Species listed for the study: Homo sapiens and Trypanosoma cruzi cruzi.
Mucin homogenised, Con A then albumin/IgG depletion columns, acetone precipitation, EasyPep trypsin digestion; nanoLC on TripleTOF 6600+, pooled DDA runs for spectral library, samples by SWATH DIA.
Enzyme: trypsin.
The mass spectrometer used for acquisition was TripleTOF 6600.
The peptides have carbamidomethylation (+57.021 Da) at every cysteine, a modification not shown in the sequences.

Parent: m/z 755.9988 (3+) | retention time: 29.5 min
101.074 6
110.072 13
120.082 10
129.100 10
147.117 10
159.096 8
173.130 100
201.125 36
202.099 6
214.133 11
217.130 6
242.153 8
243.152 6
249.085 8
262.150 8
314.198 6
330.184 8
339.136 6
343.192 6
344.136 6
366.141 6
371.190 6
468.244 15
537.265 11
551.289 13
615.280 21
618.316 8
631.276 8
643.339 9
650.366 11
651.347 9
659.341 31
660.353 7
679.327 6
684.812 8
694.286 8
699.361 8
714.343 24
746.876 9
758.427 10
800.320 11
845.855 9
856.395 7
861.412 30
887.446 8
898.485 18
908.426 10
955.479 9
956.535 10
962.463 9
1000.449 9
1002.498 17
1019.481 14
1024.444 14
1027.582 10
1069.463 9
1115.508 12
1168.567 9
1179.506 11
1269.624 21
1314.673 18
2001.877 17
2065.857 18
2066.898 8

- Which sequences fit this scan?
  1) TVLMNHCSGSCGTFVM[Oxidation]YSAK	99%

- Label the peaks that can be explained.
  - y4, 468.244
- y5 +M[Oxidation], 615.280
- y6 +V, 714.343
- y7 +F, 861.412
- y8 +T, 962.463
- y9 +G, 1019.481
- y10 +C, 1179.506
- y18, 2065.857
- b2 +TV, 201.125
- b7, 856.395
- b9 +SG, 1000.449
- y18-H2O++, 1024.444
- b6-NH3, 679.327
- b10-H2O, 1069.463
- b13-H2O++, 694.286
- a2, 173.130
- imm(H), 110.072
- imm(F), 120.082

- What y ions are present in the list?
  y4, y5, y6, y7, y8, y9, y10 and y18.

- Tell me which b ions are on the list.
  b2, b7 and b9.

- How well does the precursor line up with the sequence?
  The mass error is +2.6 ppm, as the calculated m/z is 755.9968.

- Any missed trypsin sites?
  The peptide contains none.